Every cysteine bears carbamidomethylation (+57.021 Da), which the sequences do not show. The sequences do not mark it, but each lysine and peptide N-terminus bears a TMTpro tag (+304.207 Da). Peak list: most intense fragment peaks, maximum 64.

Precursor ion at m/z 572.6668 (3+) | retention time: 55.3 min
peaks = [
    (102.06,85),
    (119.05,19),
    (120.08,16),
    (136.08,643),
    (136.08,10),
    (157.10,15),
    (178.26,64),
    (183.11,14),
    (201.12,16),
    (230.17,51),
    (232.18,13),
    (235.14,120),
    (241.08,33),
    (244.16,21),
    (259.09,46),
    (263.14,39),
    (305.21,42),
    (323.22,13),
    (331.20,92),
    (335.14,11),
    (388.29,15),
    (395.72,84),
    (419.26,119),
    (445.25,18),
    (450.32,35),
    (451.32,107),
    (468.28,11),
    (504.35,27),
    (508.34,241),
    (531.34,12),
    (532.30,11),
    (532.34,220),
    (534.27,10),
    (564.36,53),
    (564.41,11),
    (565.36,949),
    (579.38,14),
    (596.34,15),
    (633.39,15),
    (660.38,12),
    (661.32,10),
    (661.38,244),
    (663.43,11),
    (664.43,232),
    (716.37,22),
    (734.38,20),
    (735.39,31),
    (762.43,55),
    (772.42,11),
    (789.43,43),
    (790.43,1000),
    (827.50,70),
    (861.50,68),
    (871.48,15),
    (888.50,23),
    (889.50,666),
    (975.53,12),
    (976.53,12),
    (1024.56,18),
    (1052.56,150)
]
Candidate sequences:
1. NIEEVYVGGK (prob. 0.99)
Mass error: +2.0 ppm
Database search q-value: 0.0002
Organism: Mus musculus
Precursor neutral mass: 1714.979 Da
Stretches of unproven order: none
What each peak is: 102.06 -> Imm-E; 136.08 -> Imm-Y; 157.10 -> int(VG); 235.14 -> int(VY-CO); 241.08 -> int(EE-H2O); 259.09 -> int(EE); 263.14 -> int(VY); 305.21 -> tag ion; 419.26 -> b1; 451.32 -> y1; 504.35 -> a2; 508.34 -> y2; 532.34 -> b2; 565.36 -> y3; 633.39 -> a3; 661.38 -> b3; 664.43 -> y4; 762.43 -> a4; 772.42 -> b4-H2O; 790.43 -> b4; 827.50 -> y5; 861.50 -> a5; 871.48 -> b5-H2O; 889.50 -> b5; 1024.56 -> a6; 1052.56 -> b6

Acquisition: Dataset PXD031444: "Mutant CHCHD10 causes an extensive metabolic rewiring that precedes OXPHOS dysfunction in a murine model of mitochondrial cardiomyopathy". Organism: Mus musculus. Conditions of this sample: material: heart. Proteins were digested with trypsin. How were the spectra acquired? On Orbitrap Fusion Lumos, using HCD.